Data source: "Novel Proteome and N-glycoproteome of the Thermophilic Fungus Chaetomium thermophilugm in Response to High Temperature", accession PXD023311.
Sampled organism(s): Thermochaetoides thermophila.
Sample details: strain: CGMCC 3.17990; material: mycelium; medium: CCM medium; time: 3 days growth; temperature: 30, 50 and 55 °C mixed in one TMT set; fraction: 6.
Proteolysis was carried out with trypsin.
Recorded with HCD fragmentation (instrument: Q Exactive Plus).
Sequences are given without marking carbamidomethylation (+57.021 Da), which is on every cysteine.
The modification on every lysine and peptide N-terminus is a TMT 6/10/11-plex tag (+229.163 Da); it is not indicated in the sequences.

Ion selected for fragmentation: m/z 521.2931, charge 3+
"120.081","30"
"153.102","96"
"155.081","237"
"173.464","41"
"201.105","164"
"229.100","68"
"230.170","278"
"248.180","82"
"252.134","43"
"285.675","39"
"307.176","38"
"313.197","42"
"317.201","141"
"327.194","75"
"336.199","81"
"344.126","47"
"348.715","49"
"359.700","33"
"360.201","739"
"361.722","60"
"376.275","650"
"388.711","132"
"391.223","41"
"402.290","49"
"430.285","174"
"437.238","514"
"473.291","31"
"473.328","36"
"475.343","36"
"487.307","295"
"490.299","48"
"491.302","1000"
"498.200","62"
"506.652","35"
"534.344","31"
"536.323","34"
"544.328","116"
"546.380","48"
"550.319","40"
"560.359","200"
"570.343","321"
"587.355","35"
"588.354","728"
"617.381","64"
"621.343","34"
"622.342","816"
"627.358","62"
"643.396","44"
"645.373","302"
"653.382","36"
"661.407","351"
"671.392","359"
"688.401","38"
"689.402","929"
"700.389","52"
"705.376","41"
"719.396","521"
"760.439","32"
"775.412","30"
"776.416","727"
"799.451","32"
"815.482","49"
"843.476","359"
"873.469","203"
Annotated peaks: 376.275 y(1) +K; 491.302 y(2) +D; 622.342 y(3) +M; 719.396 y(4) +P; 360.201 y(4)++; 776.416 y(5) +G; 388.711 y(5)++; 873.469 y(6) +P; 437.238 y(6)++; 317.201 b(1) +S; 430.285 b(2) +L; 487.307 b(3) +G; 588.354 b(4) +T; 689.402 b(5) +T; 843.476 b(7) +PG; 473.291 y(2)-H2O; 570.343 b(4)-H2O; 671.392 b(5)-H2O; 402.290 a(2); 560.359 a(4); 661.407 a(5); 815.482 a(7); 155.081 PG internal; 201.105 PM-CO internal; 229.100 PM internal; 252.134 PGP internal; 344.126 PMD internal; 498.200 PGPMD internal; 230.170 intact tag
Assignment: SLGTTPGPMDK
Estimated probability: 99%
Alternatives: none in contention
Modified residues: only the fixed ones; Chemical formula: C62[13C]8H118N14[15N]2O21S; Calculated mass: 1560.8587 Da; Precursor mass error: -0.8 ppm; Share of listed intensity explained: 84%; Backbone bonds with an ion: 10 of 10; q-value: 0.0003; Protein match: uracil phosphoribosyltransferase (CTHT_0026710, G0S6M2); Protein positions: 52-62; Neutral mass: 1560.857 Da